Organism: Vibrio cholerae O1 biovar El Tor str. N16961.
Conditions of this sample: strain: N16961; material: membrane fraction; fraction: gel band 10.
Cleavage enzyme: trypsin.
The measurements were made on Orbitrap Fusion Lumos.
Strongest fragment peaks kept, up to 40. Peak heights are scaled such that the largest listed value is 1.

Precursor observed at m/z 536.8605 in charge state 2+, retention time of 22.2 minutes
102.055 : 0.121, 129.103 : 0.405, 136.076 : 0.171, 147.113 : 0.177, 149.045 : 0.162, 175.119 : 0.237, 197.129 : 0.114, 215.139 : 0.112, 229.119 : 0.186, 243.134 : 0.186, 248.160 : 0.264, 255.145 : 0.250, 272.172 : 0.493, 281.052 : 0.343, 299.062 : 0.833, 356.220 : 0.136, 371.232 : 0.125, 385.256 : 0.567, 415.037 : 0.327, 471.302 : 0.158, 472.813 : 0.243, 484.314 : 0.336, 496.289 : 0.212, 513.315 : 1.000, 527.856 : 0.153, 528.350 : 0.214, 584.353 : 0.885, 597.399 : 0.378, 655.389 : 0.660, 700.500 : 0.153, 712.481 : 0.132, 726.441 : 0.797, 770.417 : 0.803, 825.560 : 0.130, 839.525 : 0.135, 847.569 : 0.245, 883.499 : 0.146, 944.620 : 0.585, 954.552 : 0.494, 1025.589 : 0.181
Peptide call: KPFLLILTK
Match confidence: 99%
Other contenders: none
Monoisotopic mass: 1071.7056 Da; Error: +0.8 ppm; Intensity explained: 20%; From protein: Uncharacterized protein (VC_1492, Q9KRZ1); Protein positions: 283-291; Organism: Vibrio cholerae; Order not fixed by the main ion series: none
Interpreted peaks: {"y(1)": 147.113, "y(2)": 248.160, "y(6)": 700.500, "y(7)": 847.569, "y(8)": 944.620, "y(8)++": 472.813, "b(6)": 712.481, "b(7)": 825.560, "y(1)-H2O": 129.103, "prec-H2O++": 527.856, "prec-NH3++": 528.350}